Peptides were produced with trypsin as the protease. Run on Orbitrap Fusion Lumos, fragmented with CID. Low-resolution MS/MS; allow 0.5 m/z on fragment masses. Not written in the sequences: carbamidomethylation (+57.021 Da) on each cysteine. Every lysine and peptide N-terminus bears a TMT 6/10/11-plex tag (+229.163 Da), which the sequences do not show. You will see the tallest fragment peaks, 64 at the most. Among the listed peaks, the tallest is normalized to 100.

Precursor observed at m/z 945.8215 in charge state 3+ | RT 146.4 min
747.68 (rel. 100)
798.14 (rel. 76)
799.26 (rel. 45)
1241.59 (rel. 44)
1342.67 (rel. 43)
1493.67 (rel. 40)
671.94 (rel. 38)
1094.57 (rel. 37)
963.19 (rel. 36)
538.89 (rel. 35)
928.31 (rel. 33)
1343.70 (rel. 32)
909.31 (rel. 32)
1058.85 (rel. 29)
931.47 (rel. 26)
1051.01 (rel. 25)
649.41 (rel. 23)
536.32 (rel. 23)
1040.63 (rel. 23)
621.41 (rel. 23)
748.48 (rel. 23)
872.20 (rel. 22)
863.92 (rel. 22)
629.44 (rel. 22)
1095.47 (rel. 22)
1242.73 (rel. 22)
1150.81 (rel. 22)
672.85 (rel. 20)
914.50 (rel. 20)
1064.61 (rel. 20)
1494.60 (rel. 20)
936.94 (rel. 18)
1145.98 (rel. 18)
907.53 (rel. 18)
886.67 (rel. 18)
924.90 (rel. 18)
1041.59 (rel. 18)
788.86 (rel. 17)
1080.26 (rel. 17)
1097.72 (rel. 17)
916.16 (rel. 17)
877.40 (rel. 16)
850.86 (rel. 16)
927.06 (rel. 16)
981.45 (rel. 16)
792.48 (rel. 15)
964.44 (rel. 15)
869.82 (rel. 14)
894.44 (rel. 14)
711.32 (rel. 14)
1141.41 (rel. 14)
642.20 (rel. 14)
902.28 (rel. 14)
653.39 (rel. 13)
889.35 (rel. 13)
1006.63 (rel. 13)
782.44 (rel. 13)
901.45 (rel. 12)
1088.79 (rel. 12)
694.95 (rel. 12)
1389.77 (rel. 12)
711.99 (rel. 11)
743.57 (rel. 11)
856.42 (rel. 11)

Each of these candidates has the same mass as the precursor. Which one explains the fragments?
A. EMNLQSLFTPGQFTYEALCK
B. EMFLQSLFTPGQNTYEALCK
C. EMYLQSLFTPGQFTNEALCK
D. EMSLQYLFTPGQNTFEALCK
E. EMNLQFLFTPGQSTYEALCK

Answer: C, EMYLQSLFTPGQFTNEALCK. How many b and y ions match? 3 for A, 2 for B, 14 for C, 11 for D and 3 for E.

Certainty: 0.99
Assigned peaks: 536.32 -> y(2), 649.41 -> y(3), 653.39 -> b(3), 671.94 -> b(9)²⁺, 711.32 -> b(10)-H2O²⁺, 747.68 -> y(11)²⁺, 798.14 -> y(12)²⁺, 877.40 -> b(5)-NH3 or b(13)-H2O²⁺, 886.67 -> b(13)²⁺, 894.44 -> b(5), 928.31 -> y(14)²⁺, 936.94 -> b(14)²⁺, 964.44 -> b(6)-NH3, 981.45 -> b(6), 1058.85 -> b(16)²⁺, 1064.61 -> y(7), 1094.57 -> b(7), 1095.47 -> b(7) isotope, 1150.81 -> b(18)²⁺, 1241.59 -> b(8), 1242.73 -> b(8) isotope, 1342.67 -> b(9), 1343.70 -> b(9) isotope, 1493.67 -> y(11), 1494.60 -> y(11) isotope